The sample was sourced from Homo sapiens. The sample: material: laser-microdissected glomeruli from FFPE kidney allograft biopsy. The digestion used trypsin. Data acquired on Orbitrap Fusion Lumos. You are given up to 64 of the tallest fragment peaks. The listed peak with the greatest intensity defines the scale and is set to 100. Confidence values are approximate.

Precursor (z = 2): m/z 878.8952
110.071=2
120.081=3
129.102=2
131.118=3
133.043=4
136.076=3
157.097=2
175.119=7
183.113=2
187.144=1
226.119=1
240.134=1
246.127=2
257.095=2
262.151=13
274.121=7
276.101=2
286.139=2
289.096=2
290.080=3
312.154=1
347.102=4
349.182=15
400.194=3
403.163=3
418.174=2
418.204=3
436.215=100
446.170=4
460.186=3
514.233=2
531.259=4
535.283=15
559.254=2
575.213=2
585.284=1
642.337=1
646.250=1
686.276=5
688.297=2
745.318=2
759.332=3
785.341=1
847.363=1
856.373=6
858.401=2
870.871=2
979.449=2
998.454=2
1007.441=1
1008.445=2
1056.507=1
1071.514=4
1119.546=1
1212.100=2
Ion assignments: 175.119 = y1 +R, 262.151 = y2 +S, 349.182 = y3 +S, 436.215 = y4 +S, 535.283 = y5 +V, 686.276 = y6 +C(triox), 785.341 = y7 +V, 998.454 = y9 +VN, 274.121 = b2 +LC(cam), 403.163 = b3 +E, 460.186 = b4 +G, 559.254 = b5 +V, 688.297 = b6 +E, 759.332 = b7 +A, 858.401 = b8 +V, 1071.514 = b10 +NV, 418.204 = y4-H2O, 246.127 = a2, 531.259 = a5, 129.102 = internal GV-CO, 157.097 = internal GV, 286.139 = internal EGV, 290.080 = internal C(cam)E, 347.102 = internal C(cam)EG, 446.170 = internal C(cam)EGV, 133.043 = Imm-C(cam)
Suggested sequence: LC(cam)EGVEAVNVC(triox)VSSSR [90%]
Modified residues: carbamidomethylation on C2 and trioxidation on C11
Elemental formula: C68H117N21O29S2
Calculated mass: 1755.7767 Da
Precursor mass error: -0.5 ppm
Share of listed intensity explained: 79%
Backbone bonds with an ion: 14 of 15
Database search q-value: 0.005
Protein: Keratin, type II cuticular Hb3 (KRT83, P78385)
Position in protein: 422-437
Protein's organism: Homo sapiens
Measured neutral mass: 1755.776 Da